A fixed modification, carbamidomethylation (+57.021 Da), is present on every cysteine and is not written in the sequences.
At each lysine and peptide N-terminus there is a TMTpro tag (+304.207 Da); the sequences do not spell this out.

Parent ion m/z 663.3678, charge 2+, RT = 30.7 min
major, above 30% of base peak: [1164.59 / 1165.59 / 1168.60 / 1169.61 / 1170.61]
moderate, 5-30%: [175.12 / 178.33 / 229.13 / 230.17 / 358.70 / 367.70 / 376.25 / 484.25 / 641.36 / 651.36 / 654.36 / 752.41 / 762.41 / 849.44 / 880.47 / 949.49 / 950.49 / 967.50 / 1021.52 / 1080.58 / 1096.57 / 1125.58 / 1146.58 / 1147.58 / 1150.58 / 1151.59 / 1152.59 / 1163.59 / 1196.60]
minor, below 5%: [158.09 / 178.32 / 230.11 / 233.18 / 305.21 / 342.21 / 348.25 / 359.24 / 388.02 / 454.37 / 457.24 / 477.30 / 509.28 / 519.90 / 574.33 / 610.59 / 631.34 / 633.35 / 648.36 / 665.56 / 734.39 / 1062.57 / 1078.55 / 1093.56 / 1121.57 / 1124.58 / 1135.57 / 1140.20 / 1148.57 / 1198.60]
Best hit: ATSSTQSLAR
P(correct): 0.99
Modifications: only the fixed ones
Calculated mass: 1324.7271 Da
Matched intensity: 23%
Protein: Nuclear mitotic apparatus protein 1 (NUMA1, Q14980)
Position in protein: 1850-1859
Protein's organism: Homo sapiens
Measured neutral mass: 1324.721 Da
Stretches of unproven order: none
Peak identities: [(158.09, "y1-NH3"), (175.12, "y1"), (229.13, "y2-NH3"), (305.21, "tag ion"), (342.21, "y3-NH3"), (348.25, "a1"), (359.24, "y3"), (376.25, "b1"), (477.30, "b2"), (574.33, "y5"), (633.35, "b4-H2O"), (651.36, "b4"), (654.36, "prec-H2O++"), (734.39, "b5-H2O"), (752.41, "b5"), (762.41, "y7"), (849.44, "y8"), (880.47, "b6"), (949.49, "b7-H2O"), (950.49, "y9"), (967.50, "b7"), (1062.57, "b8-H2O"), (1080.58, "b8")]

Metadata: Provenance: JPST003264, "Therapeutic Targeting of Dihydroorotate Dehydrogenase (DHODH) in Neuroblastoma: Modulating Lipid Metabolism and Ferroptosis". Biological source: Homo sapiens. The study tests whether the multi-kinase inhibitor Regorafenib acts through DHODH inhibition in neuroblastoma. Proteomes of SK-N-BE(2)C cells treated with Regorafenib or DMSO were compared with DHODH shRNA knockdown and LacZ control cells, three biological replicates each. All samples were multiplexed in one TMTpro 18-plex set and fractionated. Experimental condition: strain: SK-N-BE(2)C; material: cells; medium: DMEM with 10% fetal bovine serum; mixed conditions: Regorafenib vs DMSO vehicle, DHODH shRNA knockdown vs LacZ control; fraction: fraction 7. Peptides were produced with trypsin as the protease. Acquired on Orbitrap Fusion Lumos with HCD.